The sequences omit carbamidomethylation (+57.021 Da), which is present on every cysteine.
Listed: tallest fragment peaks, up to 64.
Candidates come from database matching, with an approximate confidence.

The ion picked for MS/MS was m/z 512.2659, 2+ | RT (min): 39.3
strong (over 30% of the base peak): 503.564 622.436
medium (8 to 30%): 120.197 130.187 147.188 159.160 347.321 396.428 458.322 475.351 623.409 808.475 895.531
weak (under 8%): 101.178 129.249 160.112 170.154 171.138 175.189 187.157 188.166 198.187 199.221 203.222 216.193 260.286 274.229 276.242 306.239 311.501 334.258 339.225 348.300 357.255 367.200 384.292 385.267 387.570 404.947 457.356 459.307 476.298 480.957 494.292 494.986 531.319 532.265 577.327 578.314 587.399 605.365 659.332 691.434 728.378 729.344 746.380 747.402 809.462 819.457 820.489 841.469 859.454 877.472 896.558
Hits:
- QSWFQSLK - 60%
- another sequence or form - 40%
Peak labels: 877.472 y7-H2O

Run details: Sample conditions: run type: standard. Ion dissociation was performed by HCD. Origin: chemical peptide synthesis.